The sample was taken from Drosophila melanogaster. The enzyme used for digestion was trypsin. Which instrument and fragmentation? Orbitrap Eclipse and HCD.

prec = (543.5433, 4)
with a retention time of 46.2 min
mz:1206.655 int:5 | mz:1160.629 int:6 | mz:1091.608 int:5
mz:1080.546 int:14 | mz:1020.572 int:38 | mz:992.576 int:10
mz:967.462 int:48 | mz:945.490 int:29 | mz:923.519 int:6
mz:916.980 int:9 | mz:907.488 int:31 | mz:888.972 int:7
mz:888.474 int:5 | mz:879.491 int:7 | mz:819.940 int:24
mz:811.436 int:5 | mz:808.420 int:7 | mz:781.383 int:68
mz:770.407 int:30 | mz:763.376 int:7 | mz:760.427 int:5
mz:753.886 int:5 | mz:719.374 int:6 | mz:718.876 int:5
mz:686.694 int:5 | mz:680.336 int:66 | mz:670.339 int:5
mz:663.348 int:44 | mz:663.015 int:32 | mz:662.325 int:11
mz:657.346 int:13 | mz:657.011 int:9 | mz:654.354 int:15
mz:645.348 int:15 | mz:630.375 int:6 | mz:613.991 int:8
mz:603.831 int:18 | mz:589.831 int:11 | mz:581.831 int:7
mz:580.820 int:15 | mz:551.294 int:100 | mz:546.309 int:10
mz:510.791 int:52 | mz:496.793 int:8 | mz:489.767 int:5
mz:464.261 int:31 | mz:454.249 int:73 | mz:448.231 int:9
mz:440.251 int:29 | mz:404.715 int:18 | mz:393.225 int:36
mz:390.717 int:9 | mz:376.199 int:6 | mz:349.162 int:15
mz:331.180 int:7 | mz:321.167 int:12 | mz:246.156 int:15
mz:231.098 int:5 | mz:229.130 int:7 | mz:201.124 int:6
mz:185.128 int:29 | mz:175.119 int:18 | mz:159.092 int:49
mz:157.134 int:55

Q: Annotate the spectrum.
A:
y1 +R: 175.119
y2 +A: 246.156
y3 +F: 393.225
y4 +A: 464.261
y5 +S: 551.294
y6 +E: 680.336
y7 +T: 781.383
y8 +W: 967.462
y9 +I: 1080.546
y13^2: 770.407
y14^2 +V: 819.940
y15^2 +H: 888.474
y16^2 +G: 916.980
y17^2 +G: 945.490
y18^3 +P: 663.015
y19^3 +A: 686.694
b2 +LA: 185.128
b11: 1091.608
b11^2: 546.309
y2-NH3: 229.130
y3-NH3: 376.199
y6-H2O: 662.325
y7-H2O: 763.376
a2: 157.134
int TE: 231.098
int PGGH: 349.162
int PGGHV: 448.231
imm W: 159.092
y18^3+i: 663.348
y15^2+i: 888.972

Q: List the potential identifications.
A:
* LAPGGHVGRFVIWTESAFAR	99%

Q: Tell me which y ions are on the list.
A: y1, y2, y3, y4, y5, y6, y7, y8, y9, y13, y14, y15, y16, y17, y18 and y19.

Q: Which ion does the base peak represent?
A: The ion observed at m/z 551.294 is y5. It represents the last 5 residues (SAFAR), charge 1+.

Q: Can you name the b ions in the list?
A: b2 and b11.